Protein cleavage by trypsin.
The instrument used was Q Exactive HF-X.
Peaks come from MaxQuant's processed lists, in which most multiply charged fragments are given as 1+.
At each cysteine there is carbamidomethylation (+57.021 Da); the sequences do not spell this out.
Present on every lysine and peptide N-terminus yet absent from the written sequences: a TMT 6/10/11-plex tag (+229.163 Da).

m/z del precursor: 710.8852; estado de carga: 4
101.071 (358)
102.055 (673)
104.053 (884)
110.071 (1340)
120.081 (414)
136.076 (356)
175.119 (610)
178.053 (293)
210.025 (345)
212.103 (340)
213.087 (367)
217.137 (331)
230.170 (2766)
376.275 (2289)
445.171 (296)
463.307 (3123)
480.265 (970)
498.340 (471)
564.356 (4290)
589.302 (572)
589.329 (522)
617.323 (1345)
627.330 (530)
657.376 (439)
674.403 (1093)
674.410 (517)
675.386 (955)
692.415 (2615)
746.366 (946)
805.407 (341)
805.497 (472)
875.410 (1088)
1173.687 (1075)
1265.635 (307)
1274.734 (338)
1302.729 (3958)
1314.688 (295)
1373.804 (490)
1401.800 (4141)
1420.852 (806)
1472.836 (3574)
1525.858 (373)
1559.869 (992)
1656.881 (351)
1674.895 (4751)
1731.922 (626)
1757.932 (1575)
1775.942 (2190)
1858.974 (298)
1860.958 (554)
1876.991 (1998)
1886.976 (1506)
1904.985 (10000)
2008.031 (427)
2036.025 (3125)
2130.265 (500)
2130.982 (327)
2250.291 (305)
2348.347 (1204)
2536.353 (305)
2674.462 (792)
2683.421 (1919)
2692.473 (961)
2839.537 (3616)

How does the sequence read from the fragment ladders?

For the precursor at m/z 710.8852 in charge state 4+, the neutral mass is 2839.512 Da.

Reading the y ions from the C-terminus, with water plus a proton (19.018) as the start:
y1 376.275: +357.257 = K(+229.16)
y2 463.307: +87.032 = S
y3 564.356: +101.049 = T
y4 692.415: +128.059 = Q
y5 805.497: +113.082 = L/I
Going from the last y ion to the whole peptide (MH+): 2035.02 = a gap of unknown composition

From a start of one proton (1.007), the b ions read from the N-terminal end:
b(n) 589.302: +588.295 = a gap of unknown composition
b(n) 1173.687: +584.385 = a gap of unknown composition
b(n) 1302.729: +129.042 = E
b(n) 1401.800: +99.071 = V
b(n) 1472.836: +71.036 = A
b(n) 1559.869: +87.033 = S
b(n) 1674.895: +115.026 = a mass that would fit D
b(n) 1775.942: +101.047 = T
b(n) 1904.985: +129.043 = E
b(n) 2036.025: +131.040 = M

Partial sequence: (588.295 Da)(584.385 Da)EVAS(115.026 Da)TEMLQTSK. L = Leu or Ile.

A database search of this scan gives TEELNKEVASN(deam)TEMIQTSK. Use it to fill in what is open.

588.295 = (tmt)-TEE (calculated 588.296)
584.385 = LNK(tmt) (calculated 584.385)
115.026 = N(deam) (calculated 115.027)
Whole peptide: calculated 2839.509 Da, measured 2839.512.

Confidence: 98%
Fragment annotation: 101.071 [immonium Q], 102.055 [immonium E], 104.053 [immonium M], 230.170 [whole tag], 376.275 [y1+], 463.307 [y2+], 564.356 [y3+], 589.302 [b3+], 674.403 [y4-H2O+], 675.386 [y4-NH3+], 692.415 [y4+], 805.497 [y5+], 1173.687 [b6+], 1274.734 [a7+], 1302.729 [b7+], 1373.804 [a8+], 1401.800 [b8+], 1472.836 [b9+], 1559.869 [b10+], 1656.881 [b11-H2O+], 1674.895 [b11+], 1757.932 [b12-H2O+], 1775.942 [b12+], 1876.991 [a13+], 1886.976 [b13-H2O+], 1904.985 [b13+], 2008.031 [a14+], 2036.025 [b14+]